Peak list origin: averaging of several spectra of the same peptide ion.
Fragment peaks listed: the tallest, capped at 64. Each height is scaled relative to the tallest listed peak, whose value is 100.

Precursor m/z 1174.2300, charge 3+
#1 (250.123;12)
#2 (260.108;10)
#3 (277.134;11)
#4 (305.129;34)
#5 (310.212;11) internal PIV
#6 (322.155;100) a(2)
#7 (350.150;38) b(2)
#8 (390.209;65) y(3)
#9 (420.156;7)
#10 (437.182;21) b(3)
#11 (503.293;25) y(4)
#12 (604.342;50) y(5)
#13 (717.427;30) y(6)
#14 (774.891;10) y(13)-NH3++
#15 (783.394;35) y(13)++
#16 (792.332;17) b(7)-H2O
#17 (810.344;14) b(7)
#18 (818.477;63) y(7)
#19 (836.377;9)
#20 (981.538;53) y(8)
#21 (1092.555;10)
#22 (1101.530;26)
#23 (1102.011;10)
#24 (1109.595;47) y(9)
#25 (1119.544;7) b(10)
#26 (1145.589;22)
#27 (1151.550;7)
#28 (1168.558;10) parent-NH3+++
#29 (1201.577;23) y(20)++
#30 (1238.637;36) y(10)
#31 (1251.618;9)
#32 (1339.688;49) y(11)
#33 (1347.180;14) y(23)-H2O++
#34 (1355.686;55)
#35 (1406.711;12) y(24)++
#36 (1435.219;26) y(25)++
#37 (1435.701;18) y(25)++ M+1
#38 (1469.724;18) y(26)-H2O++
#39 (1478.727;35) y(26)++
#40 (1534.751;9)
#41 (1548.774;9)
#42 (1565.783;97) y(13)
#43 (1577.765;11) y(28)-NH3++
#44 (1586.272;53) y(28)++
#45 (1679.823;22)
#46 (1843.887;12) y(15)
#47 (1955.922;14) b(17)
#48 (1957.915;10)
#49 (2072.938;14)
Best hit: WYSQSGTPIVTVKDDYN(deam)PETEQYTLTISQR - 0.99
Modified residues: deamidation on N17 | Chemical formula: C156H234N38O55 | Theoretical neutral mass: 3519.6682 Da | Share of listed intensity explained: 78% | Protein match: Aminopeptidase N (pepN, P04825) | Organism: Escherichia coli | Residues whose order the peaks leave open: W1-Y2, P8-V10, T11-D15, Y16-N17, P18-E19, S28-R30

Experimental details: Source organism: Escherichia coli. Peptides were fragmented with HCD.